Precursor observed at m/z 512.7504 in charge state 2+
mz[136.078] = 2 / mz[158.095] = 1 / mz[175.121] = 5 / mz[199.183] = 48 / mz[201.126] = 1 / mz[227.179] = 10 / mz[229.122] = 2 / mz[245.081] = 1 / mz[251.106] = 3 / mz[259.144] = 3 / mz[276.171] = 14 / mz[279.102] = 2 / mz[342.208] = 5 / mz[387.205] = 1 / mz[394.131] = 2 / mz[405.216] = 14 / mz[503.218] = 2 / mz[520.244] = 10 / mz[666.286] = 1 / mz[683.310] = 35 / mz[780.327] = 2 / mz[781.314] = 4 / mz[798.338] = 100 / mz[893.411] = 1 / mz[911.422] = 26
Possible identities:
1. LLDYDETR - 0.99
Modifications: none | Calculated monoisotopic mass: 1023.4873 Da | Error: -1.0 ppm | Bonds covered: 7 of 7 | Precursor neutral mass: 1023.486 Da | Stretches of unproven order: none
Matched peaks: immonium Y 136.078; y1-NH3 158.095; y1 175.121; a2 199.183; int(LD-CO) 201.126; b2 227.179; int(LD) 229.122; int(DE) 245.081; int(DY-CO) 251.106; y2-NH3 259.144; y2 276.171; int(DY) 279.102; b3 342.208; y3-H2O 387.205; int(DYD) 394.131; y3 405.216; y4-NH3 503.218; y4 520.244; y5-NH3 666.286; y5 683.310; y6-H2O 780.327; y6-NH3 781.314; y6 798.338; y7-H2O 893.411; y7 911.422

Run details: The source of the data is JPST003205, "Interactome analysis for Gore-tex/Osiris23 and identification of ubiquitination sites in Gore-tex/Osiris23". The sample material stems from Drosophila melanogaster. The proteins had been digested by trypsin.